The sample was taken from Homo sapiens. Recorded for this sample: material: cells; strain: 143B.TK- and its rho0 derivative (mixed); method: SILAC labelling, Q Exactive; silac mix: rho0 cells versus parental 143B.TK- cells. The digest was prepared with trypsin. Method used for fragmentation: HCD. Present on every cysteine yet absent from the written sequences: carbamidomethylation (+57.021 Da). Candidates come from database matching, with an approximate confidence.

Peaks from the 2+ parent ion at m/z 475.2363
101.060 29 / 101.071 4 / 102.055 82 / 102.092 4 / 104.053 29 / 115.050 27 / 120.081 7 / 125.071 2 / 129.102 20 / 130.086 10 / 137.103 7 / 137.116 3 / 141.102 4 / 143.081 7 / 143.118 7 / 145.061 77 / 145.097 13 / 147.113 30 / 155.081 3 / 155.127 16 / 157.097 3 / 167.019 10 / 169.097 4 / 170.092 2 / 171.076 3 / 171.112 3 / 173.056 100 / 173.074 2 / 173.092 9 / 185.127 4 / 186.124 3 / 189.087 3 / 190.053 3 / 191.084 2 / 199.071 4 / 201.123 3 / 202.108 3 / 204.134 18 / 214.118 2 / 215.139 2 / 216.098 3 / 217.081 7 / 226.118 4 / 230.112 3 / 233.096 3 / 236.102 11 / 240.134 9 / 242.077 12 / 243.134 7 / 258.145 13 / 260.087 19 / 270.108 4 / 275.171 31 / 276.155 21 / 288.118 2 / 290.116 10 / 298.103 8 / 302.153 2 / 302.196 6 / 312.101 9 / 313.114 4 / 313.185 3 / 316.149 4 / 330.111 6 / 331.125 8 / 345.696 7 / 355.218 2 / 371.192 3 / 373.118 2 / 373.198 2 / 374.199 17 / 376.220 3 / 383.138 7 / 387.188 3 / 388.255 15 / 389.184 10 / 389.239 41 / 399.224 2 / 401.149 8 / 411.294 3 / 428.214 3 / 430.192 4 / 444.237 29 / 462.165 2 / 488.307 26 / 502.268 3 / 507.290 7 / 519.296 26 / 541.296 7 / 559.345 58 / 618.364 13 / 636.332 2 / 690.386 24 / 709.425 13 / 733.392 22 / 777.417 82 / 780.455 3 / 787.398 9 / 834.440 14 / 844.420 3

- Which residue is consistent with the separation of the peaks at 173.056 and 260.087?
  A residue mass of 87.032, that of serine (S), matches the observed gap of 87.031.

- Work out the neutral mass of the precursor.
  Result 948.458 Da; calc: (m/z − 1.00728) × 2.

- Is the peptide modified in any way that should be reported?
  Yes. Mods: carbamylation on the N-terminus.

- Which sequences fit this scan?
  #1 [Carbamyl]-ESMAVLEK (99%)

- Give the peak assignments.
  173.056 (b1+); 102.055 (E immonium); 777.417 (y7+); 145.061 (a1+); 559.345 (y5+); 389.239 (y3+); 147.113 (y1+); 104.053 (M immonium); 488.307 (y4+); 690.386 (y6+); 276.155 (y2+); 129.102 (y1-H2O+); 260.087 (b2+); 258.145 (y2-H2O+); 242.077 (b2-H2O+); 290.116 (int. SMA); 389.184 (int. SMAV); 130.086 (y1-NH3+); 345.696 (y6++); 243.134 (int. LE); 143.118 (int. AV-CO); 171.112 (int. AV); 462.165 (b4+); 373.118 (b3-H2O+); 215.139 (int. LE-CO); 302.153 (int. MAV)

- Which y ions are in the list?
  y1, y2, y3, y4, y5, y6 and y7.

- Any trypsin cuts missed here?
  No, none.

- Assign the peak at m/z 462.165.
  m/z 462.165 is b4+: the first 4 residues (ESMA), charge 1+.

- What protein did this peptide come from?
  Calcium-binding protein 39 (CAB39, Q9Y376), residues 21 to 28.